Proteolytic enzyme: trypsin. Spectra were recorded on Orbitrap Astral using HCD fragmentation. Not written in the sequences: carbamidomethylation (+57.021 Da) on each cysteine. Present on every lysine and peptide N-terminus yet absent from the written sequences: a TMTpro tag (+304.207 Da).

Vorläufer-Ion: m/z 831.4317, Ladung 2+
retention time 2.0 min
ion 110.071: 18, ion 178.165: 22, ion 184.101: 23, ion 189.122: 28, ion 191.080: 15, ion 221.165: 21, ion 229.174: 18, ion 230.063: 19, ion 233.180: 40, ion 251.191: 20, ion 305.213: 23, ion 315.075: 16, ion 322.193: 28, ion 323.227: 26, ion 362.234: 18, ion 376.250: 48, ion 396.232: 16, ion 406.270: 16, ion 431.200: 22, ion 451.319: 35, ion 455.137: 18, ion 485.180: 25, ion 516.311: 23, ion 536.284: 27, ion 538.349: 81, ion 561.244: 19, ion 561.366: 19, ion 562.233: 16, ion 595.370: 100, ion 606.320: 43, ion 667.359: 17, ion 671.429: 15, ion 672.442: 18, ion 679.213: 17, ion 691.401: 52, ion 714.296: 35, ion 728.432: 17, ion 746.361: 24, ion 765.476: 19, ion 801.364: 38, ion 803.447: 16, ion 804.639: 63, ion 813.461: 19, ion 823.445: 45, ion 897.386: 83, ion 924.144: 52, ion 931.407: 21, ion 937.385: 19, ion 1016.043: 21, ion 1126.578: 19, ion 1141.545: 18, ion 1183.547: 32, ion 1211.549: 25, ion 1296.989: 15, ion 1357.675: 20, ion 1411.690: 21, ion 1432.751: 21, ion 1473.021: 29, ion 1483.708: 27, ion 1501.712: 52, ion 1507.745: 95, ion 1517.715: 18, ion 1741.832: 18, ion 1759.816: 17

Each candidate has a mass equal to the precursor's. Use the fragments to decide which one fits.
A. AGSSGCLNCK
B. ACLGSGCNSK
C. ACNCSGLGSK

C = ACNCSGLGSK. b and y ions that find a matching peak: 3 for A, 6 for B and 9 for C.

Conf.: very high
What each peak is:
  305.213 tag ion
  376.250 b1
  451.319 y1
  536.284 b2
  538.349 y2
  595.370 y3
  765.476 y5
  897.386 b5
  937.385 b6-NH3
  1126.578 y8
  1183.547 a9
  1211.549 b9